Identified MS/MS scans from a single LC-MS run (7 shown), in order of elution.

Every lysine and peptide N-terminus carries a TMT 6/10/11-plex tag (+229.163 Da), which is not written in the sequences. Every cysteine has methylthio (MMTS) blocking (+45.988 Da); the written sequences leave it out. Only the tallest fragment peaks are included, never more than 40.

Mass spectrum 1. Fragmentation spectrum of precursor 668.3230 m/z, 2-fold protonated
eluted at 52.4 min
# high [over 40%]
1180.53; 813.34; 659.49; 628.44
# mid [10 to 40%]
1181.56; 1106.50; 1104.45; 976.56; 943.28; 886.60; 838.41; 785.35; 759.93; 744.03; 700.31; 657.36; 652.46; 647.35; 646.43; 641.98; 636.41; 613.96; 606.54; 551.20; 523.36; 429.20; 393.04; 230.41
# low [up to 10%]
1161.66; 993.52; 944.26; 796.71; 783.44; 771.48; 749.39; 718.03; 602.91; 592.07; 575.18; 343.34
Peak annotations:
- y5, 636.41
- y6, 785.35
- y7, 886.60
- y8, 943.28
- b3, 551.20
- b4, 700.31
- b5, 813.34
- b6, 976.56
- b7, 1104.45
- b8, 1161.66
- b1 or y6 2+, 393.04
- y4 or a3, 523.36
- p-H2O 2+, 659.49
- y8 isotope, 944.26
Best hit: YGTCIYQGR
Match probability: 99%
Chemical formula: C55[13C]4H91N14[15N]O16S2

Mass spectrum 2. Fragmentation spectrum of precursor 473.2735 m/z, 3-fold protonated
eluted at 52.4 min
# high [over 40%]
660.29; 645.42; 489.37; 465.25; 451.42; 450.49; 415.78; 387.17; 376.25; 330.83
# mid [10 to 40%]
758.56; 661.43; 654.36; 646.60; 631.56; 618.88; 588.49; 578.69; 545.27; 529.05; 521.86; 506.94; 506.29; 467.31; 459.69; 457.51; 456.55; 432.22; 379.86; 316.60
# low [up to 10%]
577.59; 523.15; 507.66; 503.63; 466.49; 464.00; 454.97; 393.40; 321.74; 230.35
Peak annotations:
- y1, 376.25
- y2, 489.37
- y3, 588.49
- y4, 645.42
- y5, 758.56
- y5 2+, 379.86
- b3, 523.15
- b4, 660.29
- b4 2+, 330.83
- b5 2+, 387.17
- b6 2+, 415.78
- b7 2+, 465.25
- b8 2+, 521.86
- b4-H2O 2+, 321.74
- p-H2O 3+, 467.31
- y4 isotope, 646.60
- b4 isotope, 661.43
Best hit: GCSHIGVLK
Match probability: 99%
Chemical formula: C56[13C]8H110N14[15N]2O15S2
Protein match: Patatin-like phospholipase domain-containing protein 6 (PNPLA6, Q8IY17)
Protein's organism: Homo sapiens

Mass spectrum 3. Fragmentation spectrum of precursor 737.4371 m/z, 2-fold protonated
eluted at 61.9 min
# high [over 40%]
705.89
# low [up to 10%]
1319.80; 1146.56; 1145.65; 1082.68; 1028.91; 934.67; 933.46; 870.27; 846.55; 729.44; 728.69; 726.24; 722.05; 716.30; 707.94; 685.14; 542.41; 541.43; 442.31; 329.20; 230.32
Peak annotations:
- b1, 329.20
- b2, 442.31
- p-H2O 2+, 728.69
Best hit: VLVSGASM[Oxidation]VLPR
Match probability: 90%
Chemical formula: C62[13C]4H117N16[15N]O18S
Protein match: GPI ethanolamine phosphate transferase 3, catalytic subunit (PIGO, Q8TEQ8)
Protein's organism: Homo sapiens

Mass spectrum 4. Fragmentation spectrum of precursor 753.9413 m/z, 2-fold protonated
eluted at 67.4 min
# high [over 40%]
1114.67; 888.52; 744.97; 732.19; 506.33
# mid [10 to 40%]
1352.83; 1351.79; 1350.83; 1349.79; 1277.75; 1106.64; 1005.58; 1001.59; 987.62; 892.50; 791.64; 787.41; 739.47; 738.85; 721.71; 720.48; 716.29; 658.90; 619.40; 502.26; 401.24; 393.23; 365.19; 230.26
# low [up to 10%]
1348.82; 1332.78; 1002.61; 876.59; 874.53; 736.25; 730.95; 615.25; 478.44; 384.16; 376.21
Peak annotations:
- y3, 401.24
- y4, 502.26
- y5, 615.25
- y6, 716.29
- y7, 787.41
- y8, 888.52
- y9, 1001.59
- y10, 1114.67
- b1, 393.23
- b2, 506.33
- b3, 619.40
- b4, 720.48
- b5, 791.64
- b6, 892.50
- b7, 1005.58
- b8, 1106.64
- b10, 1332.78
- y3-NH3, 384.16
- b6-H2O, 874.53
- b7-H2O, 987.62
- a1, 365.19
- a2, 478.44
- p-H2O 2+, 744.97
- y9 isotope, 1002.61
Best hit: YLITATLTPER
Match probability: 99%
Chemical formula: C66[13C]4H116N15[15N]O20
Protein match: EMILIN-2 (EMILIN2, Q9BXX0)
Protein's organism: Homo sapiens

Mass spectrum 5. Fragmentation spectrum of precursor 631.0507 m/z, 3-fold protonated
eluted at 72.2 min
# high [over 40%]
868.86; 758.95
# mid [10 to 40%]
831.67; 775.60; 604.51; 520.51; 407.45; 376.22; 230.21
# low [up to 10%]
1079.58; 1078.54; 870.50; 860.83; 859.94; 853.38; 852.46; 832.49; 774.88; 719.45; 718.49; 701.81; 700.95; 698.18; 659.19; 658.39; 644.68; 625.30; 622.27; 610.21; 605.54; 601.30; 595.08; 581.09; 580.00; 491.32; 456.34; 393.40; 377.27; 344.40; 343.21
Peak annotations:
- y1, 376.22
- y3, 604.51
- y5, 852.46
- y7, 1078.54
- y8 2+, 718.49
- y9 2+, 774.88
- b1, 343.21
- b2, 456.34
- b3 2+, 407.45
- b5 2+, 520.51
- b6 2+, 595.08
- b8 2+, 700.95
- y1 isotope, 377.27
- y3 isotope, 605.54
- y5 isotope, 853.38
Best hit: LLKPECVLDK
Match probability: 99%
Chemical formula: C77[13C]12H154N15[15N]3O21S2
Protein match: Stalled ribosome sensor GCN1 (GCN1, Q92616)
Protein's organism: Homo sapiens

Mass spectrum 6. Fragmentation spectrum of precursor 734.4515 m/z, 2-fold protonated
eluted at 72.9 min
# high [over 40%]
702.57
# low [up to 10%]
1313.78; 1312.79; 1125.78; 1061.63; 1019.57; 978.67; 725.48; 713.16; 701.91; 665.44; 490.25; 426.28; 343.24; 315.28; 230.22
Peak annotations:
- y9, 978.67
- y10, 1125.78
- b1, 343.24
- b2, 490.25
- a1, 315.28
- p-H2O 2+, 725.48
Best hit: IM[Oxidation]PPALALQLR
Match probability: 90%
Chemical formula: C64[13C]4H119N16[15N]O16S
Protein match: Sushi repeat-containing protein SRPX (SRPX, P78539)
Protein's organism: Homo sapiens

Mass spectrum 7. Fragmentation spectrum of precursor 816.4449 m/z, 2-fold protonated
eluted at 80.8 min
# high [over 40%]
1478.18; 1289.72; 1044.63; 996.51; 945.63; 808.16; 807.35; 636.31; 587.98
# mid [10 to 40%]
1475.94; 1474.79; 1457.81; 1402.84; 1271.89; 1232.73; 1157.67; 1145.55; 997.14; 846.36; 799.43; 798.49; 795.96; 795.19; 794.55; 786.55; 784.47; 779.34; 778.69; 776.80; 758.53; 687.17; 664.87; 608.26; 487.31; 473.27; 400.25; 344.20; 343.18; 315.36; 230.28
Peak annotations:
- y5, 587.98
- y6, 687.17
- y7, 786.55
- y9, 996.51
- y10, 1145.55
- y11, 1232.73
- y12, 1289.72
- b1, 343.18
- b2, 400.25
- b3, 487.31
- b4, 636.31
- b6, 846.36
- b7, 945.63
- b8, 1044.63
- b9, 1157.67
- b10, 1271.89
- b12, 1457.81
- a1, 315.36
- a4, 608.26
- p-H2O 2+, 807.35
Best hit: LGSCPIVVLNGER
Match probability: 99%
Chemical formula: C67[13C]4H123N18[15N]O20S2
Protein match: Cytochrome P450 1B1 (CYP1B1, Q16678)
Protein's organism: Homo sapiens

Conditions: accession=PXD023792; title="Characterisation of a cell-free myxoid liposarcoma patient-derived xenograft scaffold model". Organism of origin: Homo sapiens. The study builds a cell-free 3D model of myxoid liposarcoma by decellularising patient-derived xenograft tumours grown in nude mice. Mass spectrometry characterised the protein composition of the scaffolds (four replicates), which were then repopulated with sarcoma cells with or without FUS::DDIT3 expression and studied by RNA sequencing. Experimental condition: material: decellularised tumour scaffold; clinical group: myxoid liposarcoma. Digestion enzyme: trypsin. Measured on Orbitrap Fusion (CID). Low-resolution MS/MS; allow 0.5 m/z on fragment masses.